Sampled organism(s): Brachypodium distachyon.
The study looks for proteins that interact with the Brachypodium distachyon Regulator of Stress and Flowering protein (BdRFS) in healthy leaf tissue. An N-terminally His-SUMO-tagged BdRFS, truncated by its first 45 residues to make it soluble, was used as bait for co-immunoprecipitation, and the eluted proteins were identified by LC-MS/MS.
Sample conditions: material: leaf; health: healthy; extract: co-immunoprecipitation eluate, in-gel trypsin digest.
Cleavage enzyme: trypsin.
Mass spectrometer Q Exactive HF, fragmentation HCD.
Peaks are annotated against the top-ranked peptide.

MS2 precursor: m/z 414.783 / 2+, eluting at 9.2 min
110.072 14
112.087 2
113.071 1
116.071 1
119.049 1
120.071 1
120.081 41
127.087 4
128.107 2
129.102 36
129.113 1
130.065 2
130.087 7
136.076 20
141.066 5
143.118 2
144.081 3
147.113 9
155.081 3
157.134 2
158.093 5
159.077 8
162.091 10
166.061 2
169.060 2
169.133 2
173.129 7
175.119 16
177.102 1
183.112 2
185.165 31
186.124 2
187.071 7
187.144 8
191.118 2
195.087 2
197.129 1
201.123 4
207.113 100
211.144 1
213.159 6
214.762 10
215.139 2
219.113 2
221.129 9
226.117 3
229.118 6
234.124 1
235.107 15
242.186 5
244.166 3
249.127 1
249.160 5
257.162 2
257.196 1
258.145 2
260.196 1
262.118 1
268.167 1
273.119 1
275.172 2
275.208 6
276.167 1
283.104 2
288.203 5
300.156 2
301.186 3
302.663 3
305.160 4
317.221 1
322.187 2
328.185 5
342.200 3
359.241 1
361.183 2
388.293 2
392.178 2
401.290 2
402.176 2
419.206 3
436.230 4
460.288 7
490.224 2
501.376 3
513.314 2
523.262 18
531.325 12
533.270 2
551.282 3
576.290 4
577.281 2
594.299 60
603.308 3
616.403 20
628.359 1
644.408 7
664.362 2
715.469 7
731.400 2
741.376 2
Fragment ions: y1-H2O at 129.102 | y1-NH3 at 130.087 | y1 at 147.113 | a2 at 185.165 | b2 at 213.159 | y2-H2O at 257.196 | y2 at 275.208 | b3 at 328.185 | y3 at 388.293 | y4 at 501.376 | y5 at 616.403 | y6 at 715.469
ID: LVDLLKK (highly likely)
PTMs: none
Elemental formula: C39H73N9O10
Monoisotopic mass: 827.5480 Da
Intensity explained: 20%
Residues the ladder does not order: none